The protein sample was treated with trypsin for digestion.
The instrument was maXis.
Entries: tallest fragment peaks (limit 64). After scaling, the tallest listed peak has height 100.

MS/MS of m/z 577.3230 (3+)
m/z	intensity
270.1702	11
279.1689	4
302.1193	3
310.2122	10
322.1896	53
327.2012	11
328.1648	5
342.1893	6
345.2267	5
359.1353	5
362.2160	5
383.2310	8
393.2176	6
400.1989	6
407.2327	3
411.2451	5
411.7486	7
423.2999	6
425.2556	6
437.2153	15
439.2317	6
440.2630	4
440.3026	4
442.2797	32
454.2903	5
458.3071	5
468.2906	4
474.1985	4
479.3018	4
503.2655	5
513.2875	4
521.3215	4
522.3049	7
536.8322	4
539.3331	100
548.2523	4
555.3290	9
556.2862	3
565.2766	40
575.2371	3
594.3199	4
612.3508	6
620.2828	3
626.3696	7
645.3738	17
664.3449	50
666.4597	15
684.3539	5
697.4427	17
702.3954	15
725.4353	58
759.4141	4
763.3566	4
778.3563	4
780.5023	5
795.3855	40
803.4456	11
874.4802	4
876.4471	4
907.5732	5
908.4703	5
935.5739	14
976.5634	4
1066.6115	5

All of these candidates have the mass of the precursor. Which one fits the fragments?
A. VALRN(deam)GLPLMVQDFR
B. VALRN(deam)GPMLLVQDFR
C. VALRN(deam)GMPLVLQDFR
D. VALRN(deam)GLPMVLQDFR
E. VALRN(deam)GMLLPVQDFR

Answer: A
Count the b and y ions that match: 15 for A, 8 for B, 6 for C, 10 for D and 9 for E.

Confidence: 0.98
Fragment annotation: b7 (725.4353), y2 (322.1896), y5 (664.3449), y4 (565.2766), y6 (795.3855), a7 (697.4427), y3 (437.2153), b9 (935.5739), b5 (555.3290), b8++ (411.7486), b6 (612.3508), internal PLM (342.1893), y7 (908.4703), a9 (907.5732), b10 (1066.6115), y8++ (503.2655), b4 (440.3026), y4-NH3 (548.2523), b9++ (468.2906), y6-NH3 (778.3563)